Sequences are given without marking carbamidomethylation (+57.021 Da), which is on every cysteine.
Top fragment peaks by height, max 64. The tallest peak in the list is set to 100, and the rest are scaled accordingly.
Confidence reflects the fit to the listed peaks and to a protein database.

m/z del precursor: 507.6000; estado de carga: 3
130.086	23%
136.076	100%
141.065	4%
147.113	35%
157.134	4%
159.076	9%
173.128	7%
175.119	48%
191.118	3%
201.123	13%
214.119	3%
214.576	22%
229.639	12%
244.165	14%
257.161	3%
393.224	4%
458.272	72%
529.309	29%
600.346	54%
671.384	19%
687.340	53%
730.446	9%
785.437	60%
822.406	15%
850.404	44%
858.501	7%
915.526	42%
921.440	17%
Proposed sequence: Q[Deamidated]Q[Deamidated]HLRAGGAAASVPR (weak); QQ[Deamidated]HLRAGGAAASVPR isolated at M+1 (very weak); Q[Deamidated]QHLRAGGAAASVPR isolated at M+1 (very weak)
Peaks accounted for, assuming the first:
130.086	23% <n/a>
136.076	100% <n/a>
141.065	4% <internal AS-H2O>
147.113	35% <n/a>
157.134	4% <n/a>
159.076	9% <internal AS>
173.128	7% <n/a>
175.119	48% <y1>
191.118	3% <n/a>
201.123	13% <n/a>
214.119	3% <internal AAA>
214.576	22% <n/a>
229.639	12% <y4²⁺>
244.165	14% <n/a>
257.161	3% <n/a>
393.224	4% <n/a>
458.272	72% <y4>
529.309	29% <y5>
600.346	54% <y6>
671.384	19% <y7>
687.340	53% <n/a>
730.446	9% <n/a>
785.437	60% <n/a>
822.406	15% <n/a>
850.404	44% <n/a>
858.501	7% <n/a>
915.526	42% <n/a>
921.440	17% <n/a>

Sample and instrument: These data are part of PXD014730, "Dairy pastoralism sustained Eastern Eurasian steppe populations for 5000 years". Sample conditions: organism: Homo sapiens (ancient); material: dental calculus; extract: demineralized, SP3 protein extraction. Cleavage enzyme: trypsin. These spectra were measured on Q Exactive.